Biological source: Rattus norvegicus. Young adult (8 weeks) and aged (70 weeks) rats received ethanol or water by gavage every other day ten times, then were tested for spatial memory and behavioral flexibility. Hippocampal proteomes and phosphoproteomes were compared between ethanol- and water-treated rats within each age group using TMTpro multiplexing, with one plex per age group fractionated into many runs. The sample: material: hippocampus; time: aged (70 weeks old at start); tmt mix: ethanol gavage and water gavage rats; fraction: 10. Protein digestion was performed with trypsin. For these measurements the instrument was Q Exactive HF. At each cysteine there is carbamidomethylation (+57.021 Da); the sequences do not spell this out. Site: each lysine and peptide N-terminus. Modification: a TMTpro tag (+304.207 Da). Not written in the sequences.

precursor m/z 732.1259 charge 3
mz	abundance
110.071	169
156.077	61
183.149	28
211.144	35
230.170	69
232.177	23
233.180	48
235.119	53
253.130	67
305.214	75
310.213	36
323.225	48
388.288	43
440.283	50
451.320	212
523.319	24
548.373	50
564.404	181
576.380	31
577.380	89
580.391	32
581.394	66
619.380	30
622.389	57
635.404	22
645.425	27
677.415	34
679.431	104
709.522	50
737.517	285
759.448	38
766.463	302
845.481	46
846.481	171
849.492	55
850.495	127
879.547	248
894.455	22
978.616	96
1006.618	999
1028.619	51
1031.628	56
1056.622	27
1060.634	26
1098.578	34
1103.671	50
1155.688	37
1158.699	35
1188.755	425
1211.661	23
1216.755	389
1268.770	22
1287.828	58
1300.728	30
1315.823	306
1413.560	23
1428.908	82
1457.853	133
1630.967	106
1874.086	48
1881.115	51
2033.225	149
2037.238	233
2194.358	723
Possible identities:
1. KPGDPLVISDIK (confidence 99%)
Calculated monoisotopic mass: 2193.3554 Da
Explained intensity: 67%
Bonds covered: 9 of 11
From protein: Glutamate receptor-interacting protein 1 (Grip1, P97879)
Observed mass: 2193.356 Da
Residues the ladder does not order: P2-D4
Ions assigned: 183.149 [internal-PL-CO] | 211.144 [internal-PL] | 305.214 [whole tag] | 310.213 [internal-PLV] | 451.320 [y1] | 564.404 [y2] | 679.431 [y3] | 709.522 [a1] | 737.517 [b1] | 766.463 [y4] | 879.547 [y5] | 978.616 [y6] | 1006.618 [b4] | 1103.671 [b5] | 1188.755 [y8] | 1216.755 [b6] | 1287.828 [a7] | 1315.823 [b7] | 1428.908 [b8] | 1457.853 [y11] | 1630.967 [b10] | 2194.358 [precursor]